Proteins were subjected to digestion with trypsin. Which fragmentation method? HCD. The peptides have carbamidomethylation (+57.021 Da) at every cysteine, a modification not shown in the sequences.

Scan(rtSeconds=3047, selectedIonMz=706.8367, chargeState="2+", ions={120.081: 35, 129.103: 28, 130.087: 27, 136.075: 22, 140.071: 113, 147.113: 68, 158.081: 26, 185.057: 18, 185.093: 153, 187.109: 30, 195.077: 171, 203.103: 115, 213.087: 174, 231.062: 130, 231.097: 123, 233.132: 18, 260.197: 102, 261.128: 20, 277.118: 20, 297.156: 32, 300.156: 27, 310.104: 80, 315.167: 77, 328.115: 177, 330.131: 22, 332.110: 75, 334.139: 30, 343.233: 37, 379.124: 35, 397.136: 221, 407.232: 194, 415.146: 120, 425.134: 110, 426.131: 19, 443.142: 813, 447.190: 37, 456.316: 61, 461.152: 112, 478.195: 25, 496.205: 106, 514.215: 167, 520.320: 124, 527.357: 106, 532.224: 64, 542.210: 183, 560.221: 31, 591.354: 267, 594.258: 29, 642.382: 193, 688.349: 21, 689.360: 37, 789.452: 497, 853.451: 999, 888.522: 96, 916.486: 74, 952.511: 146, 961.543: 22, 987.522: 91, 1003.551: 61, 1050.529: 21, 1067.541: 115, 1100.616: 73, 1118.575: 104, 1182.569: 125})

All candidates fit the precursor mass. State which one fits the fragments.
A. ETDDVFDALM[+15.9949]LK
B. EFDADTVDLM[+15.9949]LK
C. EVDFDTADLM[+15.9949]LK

Result: A, ETDDVFDALM[+15.9949]LK. Matches among the b and y ions: 12 for A, 5 for B and 4 for C.

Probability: 0.99
Explained peaks: 120.081 [Imm-F]; 129.103 [y1-H2O]; 130.087 [y1-NH3]; 147.113 [y1]; 203.103 [a2]; 213.087 [b2-H2O]; 231.062 [internal-DD]; 231.097 [b2]; 233.132 [internal-LM[+15.9949]-CO]; 260.197 [y2]; 261.128 [internal-LM[+15.9949]]; 300.156 [internal-DAL]; 328.115 [b3-H2O]; 330.131 [internal-DDV]; 332.110 [internal-TDD]; 334.139 [internal-FDA]; 343.233 [y3-CH4SO]; 407.232 [y3]; 443.142 [b4-H2O]; 447.190 [internal-DALM[+15.9949]]; 456.316 [y4-CH4SO]; 461.152 [b4]; 520.320 [y4]; 527.357 [y5-CH4SO]; 532.224 [a5]; 542.210 [b5-H2O]; 560.221 [b5]; 591.354 [y5]; 642.382 [y6-CH4SO]; 689.360 [y6-NH3]; 789.452 [y7-CH4SO]; 853.451 [y7]; 888.522 [y8-CH4SO]; 952.511 [y8]; 1003.551 [y9-CH4SO]; 1050.529 [y9-NH3]; 1067.541 [y9]; 1118.575 [y10-CH4SO]; 1182.569 [y10]